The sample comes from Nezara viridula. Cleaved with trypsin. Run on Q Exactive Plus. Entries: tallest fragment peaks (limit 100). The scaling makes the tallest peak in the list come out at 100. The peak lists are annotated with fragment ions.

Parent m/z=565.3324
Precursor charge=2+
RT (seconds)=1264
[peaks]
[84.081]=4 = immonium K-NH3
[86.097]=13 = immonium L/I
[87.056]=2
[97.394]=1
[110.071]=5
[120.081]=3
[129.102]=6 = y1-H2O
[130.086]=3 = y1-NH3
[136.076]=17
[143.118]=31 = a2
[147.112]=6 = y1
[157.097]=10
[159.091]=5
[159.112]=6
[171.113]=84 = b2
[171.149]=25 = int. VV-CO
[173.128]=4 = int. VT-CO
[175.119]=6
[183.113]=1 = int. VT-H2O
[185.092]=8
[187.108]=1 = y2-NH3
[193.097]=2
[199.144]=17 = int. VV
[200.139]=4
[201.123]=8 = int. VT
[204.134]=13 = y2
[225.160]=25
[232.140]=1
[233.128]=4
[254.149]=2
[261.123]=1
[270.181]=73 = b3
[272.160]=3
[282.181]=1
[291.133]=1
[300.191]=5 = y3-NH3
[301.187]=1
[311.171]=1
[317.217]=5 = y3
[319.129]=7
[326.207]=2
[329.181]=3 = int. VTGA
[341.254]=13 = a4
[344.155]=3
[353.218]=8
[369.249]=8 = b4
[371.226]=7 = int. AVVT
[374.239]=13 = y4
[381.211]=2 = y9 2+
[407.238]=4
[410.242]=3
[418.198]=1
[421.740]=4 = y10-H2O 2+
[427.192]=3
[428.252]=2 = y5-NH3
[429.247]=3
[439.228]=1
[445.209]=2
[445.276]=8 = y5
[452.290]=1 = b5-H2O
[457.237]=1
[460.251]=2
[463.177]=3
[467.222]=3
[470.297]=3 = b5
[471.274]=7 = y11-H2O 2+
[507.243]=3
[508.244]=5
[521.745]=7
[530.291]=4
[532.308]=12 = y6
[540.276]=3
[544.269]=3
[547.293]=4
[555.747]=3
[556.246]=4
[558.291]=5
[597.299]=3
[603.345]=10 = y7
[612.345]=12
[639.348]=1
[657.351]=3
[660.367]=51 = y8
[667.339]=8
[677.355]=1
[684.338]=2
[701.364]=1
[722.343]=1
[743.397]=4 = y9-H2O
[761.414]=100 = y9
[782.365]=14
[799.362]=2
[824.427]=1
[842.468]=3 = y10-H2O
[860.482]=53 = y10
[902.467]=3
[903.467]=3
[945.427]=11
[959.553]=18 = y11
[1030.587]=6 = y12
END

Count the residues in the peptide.
13 residues in total.

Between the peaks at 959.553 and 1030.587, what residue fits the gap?
gap=71.034; residue=alanine (A); residue mass=71.037

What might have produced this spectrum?
  VAVVTGASAGIGK - 99%